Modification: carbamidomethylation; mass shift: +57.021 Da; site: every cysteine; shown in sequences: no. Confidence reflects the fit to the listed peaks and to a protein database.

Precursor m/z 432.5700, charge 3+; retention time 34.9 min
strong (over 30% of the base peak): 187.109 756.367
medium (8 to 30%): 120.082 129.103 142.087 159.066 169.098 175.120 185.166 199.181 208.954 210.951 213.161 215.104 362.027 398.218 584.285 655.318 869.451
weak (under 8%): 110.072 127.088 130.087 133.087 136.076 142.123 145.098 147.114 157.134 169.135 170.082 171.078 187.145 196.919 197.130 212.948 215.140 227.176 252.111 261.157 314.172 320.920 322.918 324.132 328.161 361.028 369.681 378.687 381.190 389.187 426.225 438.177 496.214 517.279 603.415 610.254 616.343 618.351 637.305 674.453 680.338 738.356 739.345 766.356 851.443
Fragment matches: 147.114 y1, 261.157 y2, 398.218 y3, 584.285 y5, 655.318 y6, 328.161 y6++, 756.367 y7, 378.687 y7++, 869.451 y8, 215.104 b2, 314.172 b3, 129.103 y1-H2O, 130.087 y1-NH3, 381.190 y3-NH3, 637.305 y6-H2O, 738.356 y7-H2O, 739.345 y7-NH3, 369.681 y7-H2O++, 851.443 y8-H2O, 426.225 y8-H2O++, 187.109 a2, 185.166 int VL-CO, 187.145 int LT-CO, 197.130 int LT-H2O, 199.181 int LL-CO, 213.161 int VL, 215.140 int LT, 227.176 int LL, 252.111 int HN, 324.132 int GEH, 438.177 int GEHN, 110.072 imm. H
Peptide call: DVVLLTAGEHNK
Assignment confidence: near certain
Modified residues: none
Formula: C56H94N16O19
Theoretical neutral mass: 1294.6881 Da
Mass error: +0.0 ppm
Cleavages seen: 9 of 11
From protein: Aspartate--tRNA ligase, mitochondrial (DARS2, Q6PI48)
Neutral mass: 1294.688 Da
Order not shown by the fragments: D1-V2, G8-E9

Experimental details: Sample from Homo sapiens. MS/MS fragmentation: HCD.